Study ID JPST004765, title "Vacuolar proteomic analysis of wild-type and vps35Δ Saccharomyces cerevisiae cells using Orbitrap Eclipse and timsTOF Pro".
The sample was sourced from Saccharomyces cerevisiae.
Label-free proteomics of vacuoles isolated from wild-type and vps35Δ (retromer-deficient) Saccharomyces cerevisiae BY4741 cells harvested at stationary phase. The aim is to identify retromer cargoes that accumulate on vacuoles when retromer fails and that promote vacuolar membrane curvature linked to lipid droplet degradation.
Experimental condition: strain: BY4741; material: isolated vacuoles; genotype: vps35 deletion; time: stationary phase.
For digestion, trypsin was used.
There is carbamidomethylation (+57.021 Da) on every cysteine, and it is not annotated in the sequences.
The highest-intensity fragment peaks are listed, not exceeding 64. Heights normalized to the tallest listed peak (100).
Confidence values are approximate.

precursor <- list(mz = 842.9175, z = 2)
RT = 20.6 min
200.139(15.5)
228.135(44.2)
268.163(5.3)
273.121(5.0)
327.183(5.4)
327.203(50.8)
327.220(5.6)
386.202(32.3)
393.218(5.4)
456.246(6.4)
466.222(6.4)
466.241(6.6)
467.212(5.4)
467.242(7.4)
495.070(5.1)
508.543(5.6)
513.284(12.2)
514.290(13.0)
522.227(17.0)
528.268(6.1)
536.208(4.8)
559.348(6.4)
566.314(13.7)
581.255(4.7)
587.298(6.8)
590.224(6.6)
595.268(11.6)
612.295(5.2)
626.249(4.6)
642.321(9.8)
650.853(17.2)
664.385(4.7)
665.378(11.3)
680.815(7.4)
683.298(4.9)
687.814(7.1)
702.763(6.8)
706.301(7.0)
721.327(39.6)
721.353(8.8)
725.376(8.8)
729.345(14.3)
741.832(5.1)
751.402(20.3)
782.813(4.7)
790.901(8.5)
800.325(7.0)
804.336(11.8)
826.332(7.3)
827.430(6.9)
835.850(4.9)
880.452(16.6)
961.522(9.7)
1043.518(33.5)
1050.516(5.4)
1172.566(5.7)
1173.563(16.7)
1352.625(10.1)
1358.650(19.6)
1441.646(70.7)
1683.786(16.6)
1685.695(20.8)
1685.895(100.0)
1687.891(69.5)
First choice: NLVWEYESVVQYR (0.99)
Error: -3.1 ppm
Intensity explained: 27%
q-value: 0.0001
Protein's organism: Saccharomyces cerevisiae
Precursor neutral mass: 1683.820 Da
Order not shown by the fragments: N1-L2, Q11-R13
Explained peaks:
200.139(15.5) [a2]
228.135(44.2) [b2]
268.163(5.3) [unassigned]
273.121(5.0) [unassigned]
327.183(5.4) [unassigned]
327.203(50.8) [b3]
327.220(5.6) [unassigned]
386.202(32.3) [unassigned]
393.218(5.4) [unassigned]
456.246(6.4) [unassigned]
466.222(6.4) [unassigned]
466.241(6.6) [y3]
467.212(5.4) [unassigned]
467.242(7.4) [unassigned]
495.070(5.1) [unassigned]
508.543(5.6) [unassigned]
513.284(12.2) [b4]
514.290(13.0) [unassigned]
522.227(17.0) [unassigned]
528.268(6.1) [unassigned]
536.208(4.8) [unassigned]
559.348(6.4) [unassigned]
566.314(13.7) [unassigned]
581.255(4.7) [unassigned]
587.298(6.8) [unassigned]
590.224(6.6) [unassigned]
595.268(11.6) [unassigned]
612.295(5.2) [unassigned]
626.249(4.6) [unassigned]
642.321(9.8) [b5]
650.853(17.2) [unassigned]
664.385(4.7) [y5]
665.378(11.3) [unassigned]
680.815(7.4) [unassigned]
683.298(4.9) [unassigned]
687.814(7.1) [unassigned]
702.763(6.8) [unassigned]
706.301(7.0) [unassigned]
721.327(39.6) [unassigned]
721.353(8.8) [unassigned]
725.376(8.8) [unassigned]
729.345(14.3) [y11++]
741.832(5.1) [unassigned]
751.402(20.3) [y6]
782.813(4.7) [unassigned]
790.901(8.5) [unassigned]
800.325(7.0) [unassigned]
804.336(11.8) [unassigned]
826.332(7.3) [unassigned]
827.430(6.9) [unassigned]
835.850(4.9) [unassigned]
880.452(16.6) [y7]
961.522(9.7) [unassigned]
1043.518(33.5) [y8]
1050.516(5.4) [unassigned]
1172.566(5.7) [y9]
1173.563(16.7) [unassigned]
1352.625(10.1) [unassigned]
1358.650(19.6) [y10]
1441.646(70.7) [unassigned]
1683.786(16.6) [unassigned]
1685.695(20.8) [unassigned]
1685.895(100.0) [unassigned]
1687.891(69.5) [unassigned]